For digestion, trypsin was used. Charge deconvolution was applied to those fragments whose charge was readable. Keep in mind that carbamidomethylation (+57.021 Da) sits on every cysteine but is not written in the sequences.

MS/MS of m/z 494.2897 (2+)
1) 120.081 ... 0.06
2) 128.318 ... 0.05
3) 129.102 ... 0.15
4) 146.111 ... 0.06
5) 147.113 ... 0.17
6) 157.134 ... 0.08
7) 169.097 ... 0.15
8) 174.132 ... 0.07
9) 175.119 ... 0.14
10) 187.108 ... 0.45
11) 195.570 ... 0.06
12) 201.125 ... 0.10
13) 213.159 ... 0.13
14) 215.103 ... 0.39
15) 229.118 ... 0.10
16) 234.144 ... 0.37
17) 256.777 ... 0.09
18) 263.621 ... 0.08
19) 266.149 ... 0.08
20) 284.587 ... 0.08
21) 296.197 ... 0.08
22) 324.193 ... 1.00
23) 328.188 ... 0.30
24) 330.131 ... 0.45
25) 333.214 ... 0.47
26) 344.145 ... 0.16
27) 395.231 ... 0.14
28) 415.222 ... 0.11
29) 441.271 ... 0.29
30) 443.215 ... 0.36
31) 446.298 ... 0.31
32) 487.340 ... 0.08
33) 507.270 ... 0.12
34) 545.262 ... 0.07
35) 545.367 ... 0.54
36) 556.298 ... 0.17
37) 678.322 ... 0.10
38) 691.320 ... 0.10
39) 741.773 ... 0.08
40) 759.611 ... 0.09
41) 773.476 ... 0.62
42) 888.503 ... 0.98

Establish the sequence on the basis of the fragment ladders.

For precursor m/z 494.2897 and charge 2+: neutral mass 986.565 Da.

The y ions, taken from the C-terminus, build up from water plus a proton (19.018):
y1 147.113: +128.095 = K
y2 234.144: +87.031 = S
y3 333.214: +99.070 = V
y4 446.298: +113.084 = L/I
y5 545.367: +99.069 = V
y7 773.476: +228.109 = a gap (could be D + L/I, or E + V, or M + P, in either order)
y8 888.503: +115.027 = D
From the last y ion to the intact peptide (MH+): 99.07 = V

b series, read from the N-terminus, beginning at a proton (1.007):
b2 215.103: +214.096 = a gap (could be D + V, in either order)
b3 330.131: +115.028 = D
b4 443.215: +113.084 = L/I

The matched peptide is VDDIVIVSK, calculated mass 986.565 Da. The mass differences alone cannot distinguish L from I.

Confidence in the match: 0.99
Peak annotations:
y1-H2O: 129.102
y1: 147.113
a2: 187.108
internal DI-CO: 201.125
internal IV: 213.159
b2: 215.103
internal DI: 229.118
y2: 234.144
internal DIV: 328.188
b3: 330.131
y3: 333.214
internal DDI: 344.145
a4: 415.222
internal DIVI: 441.271
b4: 443.215
y4: 446.298
y5: 545.367
y7: 773.476
y8: 888.503